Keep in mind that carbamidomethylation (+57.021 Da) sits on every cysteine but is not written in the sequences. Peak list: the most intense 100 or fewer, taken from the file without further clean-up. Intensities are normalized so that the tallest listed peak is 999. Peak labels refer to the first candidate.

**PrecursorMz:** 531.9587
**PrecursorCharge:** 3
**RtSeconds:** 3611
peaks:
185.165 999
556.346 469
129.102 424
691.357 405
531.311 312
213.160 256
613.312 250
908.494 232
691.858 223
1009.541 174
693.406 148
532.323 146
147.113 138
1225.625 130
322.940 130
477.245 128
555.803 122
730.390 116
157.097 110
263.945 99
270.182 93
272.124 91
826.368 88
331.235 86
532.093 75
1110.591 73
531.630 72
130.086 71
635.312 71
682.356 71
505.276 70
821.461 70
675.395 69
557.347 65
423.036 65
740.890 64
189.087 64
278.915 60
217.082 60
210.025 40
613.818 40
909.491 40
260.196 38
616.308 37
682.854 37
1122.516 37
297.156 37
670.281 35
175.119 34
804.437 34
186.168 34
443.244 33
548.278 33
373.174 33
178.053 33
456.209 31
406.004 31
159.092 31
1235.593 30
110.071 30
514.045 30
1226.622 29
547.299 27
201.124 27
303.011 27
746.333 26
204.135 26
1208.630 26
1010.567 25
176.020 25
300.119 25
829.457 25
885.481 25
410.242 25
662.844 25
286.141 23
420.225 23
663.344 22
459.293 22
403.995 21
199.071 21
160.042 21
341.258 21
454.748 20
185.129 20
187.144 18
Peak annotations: 147.11: y1 +K, 260.20: y2 +L, 331.24: y3 +A, 459.29: y4 +Q, 556.35: y5 +P, 693.41: y6 +H, 821.46: y7 +Q, 908.49: y8 +S, 454.75: y8++, 1009.54: y9 +T, 505.28: y9++, 1110.59: y10 +T, 555.80: y10++, 1225.63: y11 +D, 613.31: y11++, 662.84: y12++ +V, 691.36: y13++ +G, 740.89: y14++ +V, 213.16: b2 +LV, 270.18: b3 +G, 129.10: y1-H2O, 130.09: y1-NH3, 804.44: y7-NH3, 682.36: y13-H2O++, 185.17: a2, 157.10: internal-VG, 185.13: internal-AL, 189.09: internal-TS, 199.07: internal-DT-H2O, 217.08: internal-DT, 272.12: internal-GVD, 297.16: internal-PQA, 373.17: internal-GVDT, 410.24: internal-PQAL, 110.07: imm H, 186.17: a2 13C, 557.35: y5 13C, 613.82: y11++ 13C, 663.34: y12++ 13C, 682.85: y13-H2O++ 13C, 691.86: y13++ 13C, 909.49: y8 13C, 1226.62: y11 13C
Ranking:
- LVGVDTTSQHPQALK (confident)
Elemental formula: C69H116N20O23 | Mass error: +1.3 ppm | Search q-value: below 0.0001 | Source protein: Heme-transport protein, PhuT (phuT, Q9HV90) | Protein's organism: Pseudomonas aeruginosa | Observed mass: 1592.854 Da

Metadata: Origin (species): Pseudomonas aeruginosa PAO1. Conditions of this sample: strain: PAO1; material: cell lysate; medium: iron-starvation medium. The enzyme used for digestion was trypsin. Instrument used: Q Exactive.